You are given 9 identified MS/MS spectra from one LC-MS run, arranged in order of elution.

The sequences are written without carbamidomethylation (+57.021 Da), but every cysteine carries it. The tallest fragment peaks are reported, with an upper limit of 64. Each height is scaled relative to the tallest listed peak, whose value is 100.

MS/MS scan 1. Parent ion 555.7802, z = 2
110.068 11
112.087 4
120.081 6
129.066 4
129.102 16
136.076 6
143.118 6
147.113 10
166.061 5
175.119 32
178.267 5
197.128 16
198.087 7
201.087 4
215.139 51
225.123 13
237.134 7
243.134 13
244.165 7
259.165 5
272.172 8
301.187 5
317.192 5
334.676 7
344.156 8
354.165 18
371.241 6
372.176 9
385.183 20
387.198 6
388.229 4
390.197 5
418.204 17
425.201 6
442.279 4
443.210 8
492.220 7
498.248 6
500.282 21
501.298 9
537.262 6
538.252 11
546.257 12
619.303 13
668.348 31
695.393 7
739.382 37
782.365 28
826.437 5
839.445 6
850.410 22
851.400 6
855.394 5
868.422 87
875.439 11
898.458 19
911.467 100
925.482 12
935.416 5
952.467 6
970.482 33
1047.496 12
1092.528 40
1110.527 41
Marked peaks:
175.119,y_1
418.204,y_3
668.348,y_5
334.676,y_5 2+
739.382,y_6
868.422,y_7
243.134,b_2
372.176,b_3
443.210,b_4
850.410,y_7-H2O
851.400,y_7-NH3
225.123,b_2-H2O
354.165,b_3-H2O
425.201,b_4-H2O
215.139,a_2
110.068,H immonium
112.087,R-NH3 immonium
Top hit: EIEAIHNER - confident, 99%
Precursor mass error: -0.6 ppm
Matched intensity: 38%
Source protein: Cilia- and flagella-associated protein 91 (g.29663, A0A1B6FAT7)
Order not shown by the fragments: E1-I2, I5-H6, N7-E8

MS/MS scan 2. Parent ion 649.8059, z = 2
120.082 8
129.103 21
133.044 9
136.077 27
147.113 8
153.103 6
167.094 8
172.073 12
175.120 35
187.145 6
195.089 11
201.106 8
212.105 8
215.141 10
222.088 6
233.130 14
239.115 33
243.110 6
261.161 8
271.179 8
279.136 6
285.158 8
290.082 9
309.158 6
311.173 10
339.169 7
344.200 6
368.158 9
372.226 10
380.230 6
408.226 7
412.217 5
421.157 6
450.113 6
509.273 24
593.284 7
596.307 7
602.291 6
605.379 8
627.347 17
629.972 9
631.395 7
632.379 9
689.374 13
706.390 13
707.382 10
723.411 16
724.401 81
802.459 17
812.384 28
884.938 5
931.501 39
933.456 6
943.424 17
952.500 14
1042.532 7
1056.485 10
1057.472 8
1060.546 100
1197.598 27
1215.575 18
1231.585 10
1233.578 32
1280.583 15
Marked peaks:
147.113,y_1
509.273,y_4
812.384,y_7
943.424,y_8
243.110,b_2
129.103,y_1-H2O
339.169,b_3-NH3
120.082,F immonium
Top hit: QNLMSTDNFTK - probable, 90%
Precursor mass error: -0.0 ppm
Matched intensity: 13%
Order not shown by the fragments: Q1-N2, S5-D7, N8-T10
Probably mixed in: THEELTQWVR (2+, m/z 649.83): y_1 175.120, b_2 239.115, b_3 368.158, y_5 689.374, y_6 802.459, y_7 931.501, y_8 1060.546

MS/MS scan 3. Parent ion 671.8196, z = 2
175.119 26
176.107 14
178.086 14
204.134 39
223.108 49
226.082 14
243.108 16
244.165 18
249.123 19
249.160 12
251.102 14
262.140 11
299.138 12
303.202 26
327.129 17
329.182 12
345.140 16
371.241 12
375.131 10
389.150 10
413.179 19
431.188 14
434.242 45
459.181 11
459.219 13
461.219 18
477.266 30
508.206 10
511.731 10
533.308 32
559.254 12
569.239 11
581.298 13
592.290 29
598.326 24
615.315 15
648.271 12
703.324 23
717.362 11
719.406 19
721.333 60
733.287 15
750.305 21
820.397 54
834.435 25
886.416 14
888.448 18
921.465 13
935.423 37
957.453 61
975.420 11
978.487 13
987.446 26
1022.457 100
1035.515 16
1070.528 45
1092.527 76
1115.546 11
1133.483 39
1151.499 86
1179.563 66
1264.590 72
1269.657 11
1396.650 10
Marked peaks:
204.134,y_2
303.202,y_3
434.242,y_4
533.308,y_5
719.406,y_7
834.435,y_8
921.465,y_9
978.487,y_10
1035.515,y_11
1092.527,y_12
1179.563,y_13
251.102,b_2
223.108,a_2
Top hit: YSGGGSDSVVMVGK - confident, 99%
Precursor mass error: +0.9 ppm
Matched intensity: 26%
Source protein: Cytosol aminopeptidase domain-containing protein (g.27273, A0A1B6GLC1)
Order not shown by the fragments: S8-V9, G13-K14
Probably mixed in: NQDTQYLESDVEDSKDK (3+, m/z 671.97): b_2 243.108, y_2 262.140, b_4 459.181, y_4 477.266, y_5 592.290, y_6 721.333, b_6 750.305, y_7 820.397, y_8 935.423, y_9 1022.457, y_10 1151.499, y_11 1264.590

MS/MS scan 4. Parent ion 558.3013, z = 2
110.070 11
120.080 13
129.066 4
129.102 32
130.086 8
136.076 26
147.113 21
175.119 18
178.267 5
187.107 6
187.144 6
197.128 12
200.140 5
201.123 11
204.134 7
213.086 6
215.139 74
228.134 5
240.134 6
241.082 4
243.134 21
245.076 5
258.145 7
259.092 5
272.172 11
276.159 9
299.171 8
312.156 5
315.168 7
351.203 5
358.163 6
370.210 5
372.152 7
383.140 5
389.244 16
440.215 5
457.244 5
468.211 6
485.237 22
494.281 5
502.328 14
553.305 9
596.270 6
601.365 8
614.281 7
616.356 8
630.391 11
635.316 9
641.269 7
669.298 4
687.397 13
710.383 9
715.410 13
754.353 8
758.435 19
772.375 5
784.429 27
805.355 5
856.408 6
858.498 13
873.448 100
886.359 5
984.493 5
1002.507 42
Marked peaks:
147.113,y_1
276.159,y_2
389.244,y_3
502.328,y_4
616.356,y_5
687.397,y_6
758.435,y_7
1002.507,y_9
243.134,b_2
358.163,b_3
614.281,b_6
129.102,y_1-H2O
130.086,y_1-NH3
258.145,y_2-H2O
984.493,y_9-H2O
596.270,b_6-H2O
215.139,a_2
299.171,int ANL
370.210,int AANL
372.152,int DAAN
Top hit: IEDAANLIEK - confident, 99%
Precursor mass error: +0.9 ppm
Matched intensity: 41%
Order not shown by the fragments: none

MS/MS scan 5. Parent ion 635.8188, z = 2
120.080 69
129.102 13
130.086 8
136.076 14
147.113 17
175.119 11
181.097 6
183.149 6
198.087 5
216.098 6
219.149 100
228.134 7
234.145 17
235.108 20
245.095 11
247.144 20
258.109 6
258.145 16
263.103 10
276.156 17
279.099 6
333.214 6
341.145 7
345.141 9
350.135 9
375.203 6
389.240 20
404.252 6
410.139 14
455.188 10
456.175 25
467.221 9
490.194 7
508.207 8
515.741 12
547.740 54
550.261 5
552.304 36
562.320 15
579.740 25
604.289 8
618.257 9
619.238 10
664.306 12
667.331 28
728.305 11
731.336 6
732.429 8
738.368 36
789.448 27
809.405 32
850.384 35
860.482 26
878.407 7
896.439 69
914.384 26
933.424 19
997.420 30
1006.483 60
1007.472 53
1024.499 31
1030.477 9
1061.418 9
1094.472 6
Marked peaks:
147.113,y_1
276.156,y_2
389.240,y_3
552.304,y_4
667.331,y_5
738.368,y_6
809.405,y_7
896.439,y_8
1024.499,y_9
247.144,b_2
375.203,b_3
129.102,y_1-H2O
130.086,y_1-NH3
258.145,y_2-H2O
1006.483,y_9-H2O
1007.472,y_9-NH3
219.149,a_2
198.087,int QS-H2O
216.098,int QS
228.134,int VQ
258.109,int AAD
279.099,int DY
345.141,int SAAD
350.135,int ADY
120.080,F immonium
136.076,Y immonium
Top hit: FVQSAADYLEK - confident, 99%
Precursor mass error: -0.8 ppm
Matched intensity: 56%
Source protein: Uncharacterized protein (g.43784, A0A1B6EJY3)
Order not shown by the fragments: F1-V2
Probably mixed in: DFM(+15.99)AGGISAAVSK (2+, m/z 635.31): y_2 234.145, b_2 263.103, y_3 333.214, y_4 404.252, b_3 410.139, y_6 562.320, y_8 732.429, y_9 789.448, y_10 860.482

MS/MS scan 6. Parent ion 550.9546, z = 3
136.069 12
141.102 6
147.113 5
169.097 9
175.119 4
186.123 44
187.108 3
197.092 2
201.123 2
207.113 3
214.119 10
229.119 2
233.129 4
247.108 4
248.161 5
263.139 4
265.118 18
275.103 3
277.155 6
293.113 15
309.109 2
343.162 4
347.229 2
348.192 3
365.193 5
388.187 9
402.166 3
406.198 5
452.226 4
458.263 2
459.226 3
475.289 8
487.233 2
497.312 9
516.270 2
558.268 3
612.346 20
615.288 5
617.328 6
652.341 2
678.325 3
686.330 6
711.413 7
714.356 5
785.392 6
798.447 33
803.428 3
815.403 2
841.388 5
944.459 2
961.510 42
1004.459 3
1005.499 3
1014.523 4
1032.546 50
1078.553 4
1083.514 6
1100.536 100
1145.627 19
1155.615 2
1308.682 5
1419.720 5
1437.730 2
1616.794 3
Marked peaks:
147.113,y_1
248.161,y_2
347.229,y_3
475.289,y_4
612.346,y_5
711.413,y_6
798.447,y_7
961.510,y_8
1032.546,y_9
1145.627,y_10
1308.682,y_11
1437.730,y_12
214.119,b_2
343.162,b_3
458.263,y_4-NH3
1419.720,y_12-H2O
197.092,b_2-NH3
186.123,a_2
169.097,int SV-H2O
187.108,int SV
201.123,int VT
229.119,int VE
265.118,int EY-CO
275.103,int EY-H2O
277.155,int YL
293.113,int EY
348.192,int YLA
365.193,int VHQ
388.187,int EYL-H2O
406.198,int EYL
452.226,int SVHQ
487.233,int YSVH
Top hit: NVEYLAYSVHQVTK - confident, 99%
Precursor mass error: +0.4 ppm
Matched intensity: 61%
Source protein: Aspartate aminotransferase (g.38566, A0A1B6EUV7)
Order not shown by the fragments: N1-V2

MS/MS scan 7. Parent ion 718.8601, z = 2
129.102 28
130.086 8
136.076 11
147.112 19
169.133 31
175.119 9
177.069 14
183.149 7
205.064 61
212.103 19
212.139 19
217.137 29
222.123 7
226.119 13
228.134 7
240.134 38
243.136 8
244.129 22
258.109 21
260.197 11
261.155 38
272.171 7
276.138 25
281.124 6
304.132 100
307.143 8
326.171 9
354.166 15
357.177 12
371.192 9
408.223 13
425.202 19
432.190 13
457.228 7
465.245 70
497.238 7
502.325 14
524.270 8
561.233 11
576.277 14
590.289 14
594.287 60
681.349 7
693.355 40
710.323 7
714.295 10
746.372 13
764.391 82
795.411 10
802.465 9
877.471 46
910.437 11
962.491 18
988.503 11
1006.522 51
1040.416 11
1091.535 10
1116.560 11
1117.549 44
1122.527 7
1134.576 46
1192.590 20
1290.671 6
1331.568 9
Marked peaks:
147.112,y_1
260.197,y_2
502.325,y_4
802.465,y_7
962.491,y_8
1091.535,y_9
1192.590,y_10
129.102,y_1-H2O
130.086,y_1-NH3
217.137,a_2
Top hit: LMTECNSVIEIK - probable, 90%
Precursor mass error: +0.4 ppm
Matched intensity: 12%
Order not shown by the fragments: L1-M2, N6-V8, I9-E10
Probably mixed in: M(+15.99)GVQEIAVEGFNK (2+, m/z 719.36): b_2 205.064, y_2 261.155, b_3 304.132, y_3 408.223, b_4 432.190, y_4 465.245, b_5 561.233, y_5 594.287, y_6 693.355, y_7 764.391, y_8 877.471, y_9 1006.522, y_10 1134.576, y_12 1290.671

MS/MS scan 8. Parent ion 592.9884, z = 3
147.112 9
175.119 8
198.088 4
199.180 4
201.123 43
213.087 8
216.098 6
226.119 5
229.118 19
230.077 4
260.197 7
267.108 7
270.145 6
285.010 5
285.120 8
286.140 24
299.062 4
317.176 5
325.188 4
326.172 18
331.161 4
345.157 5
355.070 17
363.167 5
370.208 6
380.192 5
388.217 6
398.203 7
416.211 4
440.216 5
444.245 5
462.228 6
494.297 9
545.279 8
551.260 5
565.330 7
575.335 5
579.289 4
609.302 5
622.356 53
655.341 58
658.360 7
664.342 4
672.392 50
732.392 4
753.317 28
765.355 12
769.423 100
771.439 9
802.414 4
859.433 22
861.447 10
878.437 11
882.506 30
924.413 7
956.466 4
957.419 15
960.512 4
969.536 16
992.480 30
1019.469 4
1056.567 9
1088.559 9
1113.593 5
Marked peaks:
147.112,y_1
575.335,y_5
672.392,y_6
230.077,b_2
579.289,b_5
765.355,b_7
878.437,b_8
992.480,b_9
325.188,int NIP
326.172,int IPD
440.216,int NIPD
Top hit: DNVIHGELNIPDLISK - confident, 98%
Precursor mass error: +0.9 ppm
Matched intensity: 19%
Source protein: threonine--tRNA ligase (g.40535, A0A1B6H4N8)
Order not shown by the fragments: D1-N2, V3-H5, G6-E7, D12-S15
Probably mixed in: AGSSLFGASFLK (2+, m/z 592.82): b_3 216.098, y_2 260.197, b_5 416.211, y_4 494.297, y_5 565.330, y_6 622.356, y_7 769.423, y_8 882.506, y_9 969.536, y_10 1056.567, y_11 1113.593

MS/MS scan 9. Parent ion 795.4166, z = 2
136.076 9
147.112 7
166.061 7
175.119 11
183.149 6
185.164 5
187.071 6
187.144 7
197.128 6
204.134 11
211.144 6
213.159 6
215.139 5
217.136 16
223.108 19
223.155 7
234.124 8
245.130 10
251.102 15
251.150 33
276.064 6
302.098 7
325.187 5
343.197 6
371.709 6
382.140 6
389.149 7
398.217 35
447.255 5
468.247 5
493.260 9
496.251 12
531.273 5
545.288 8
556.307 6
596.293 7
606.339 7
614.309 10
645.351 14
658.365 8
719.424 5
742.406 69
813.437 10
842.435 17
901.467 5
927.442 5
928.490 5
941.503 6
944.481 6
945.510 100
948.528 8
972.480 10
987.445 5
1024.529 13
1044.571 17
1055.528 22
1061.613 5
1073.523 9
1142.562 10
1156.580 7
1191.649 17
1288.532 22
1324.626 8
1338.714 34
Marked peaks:
147.112,y_1
204.134,y_2
493.260,y_5
606.339,y_6
719.424,y_7
948.528,y_9
1061.613,y_10
251.102,b_2
382.140,b_3
1044.571,y_10-NH3
1191.649,y_11-NH3
223.108,a_2
136.076,Y immonium
Top hit: SYMFLTQILSTTGK - probable, 90%
Precursor mass error: +1.0 ppm
Matched intensity: 17%
Source protein: PKD/REJ-like domain-containing protein (g.23473, A0A1B6F428)
Order not shown by the fragments: S1-Y2, T6-Q7, S10-T12
Probably mixed in: FPLLGAENVTNLGIMAPPTTAQK (3+, m/z 795.10): y_4 447.255, y_6 645.351, y_7 742.406, y_8 813.437, b_8 842.435, b_9 941.503, y_9 944.481

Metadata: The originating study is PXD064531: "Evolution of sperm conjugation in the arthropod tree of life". The study traces how sperm conjugation evolved across arthropods and uses comparative proteomics of spermatostyles (sperm conjugate structures) from true bugs to test for molecular convergence with beetles. Spermatostyles pooled from several males were prepared in two replicate samples per species, each split into four gel slices. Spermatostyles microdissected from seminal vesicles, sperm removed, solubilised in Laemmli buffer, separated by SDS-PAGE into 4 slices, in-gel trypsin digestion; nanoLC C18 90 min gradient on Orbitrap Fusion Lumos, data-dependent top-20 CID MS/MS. Sample details: organism: Cuerna striata; material: spermatostyles (pooled from several males); extract: SDS-PAGE gel slice, in-gel tryptic digest; fraction: gel slice 2. The protease used was trypsin. Spectrometer: Orbitrap Fusion Lumos.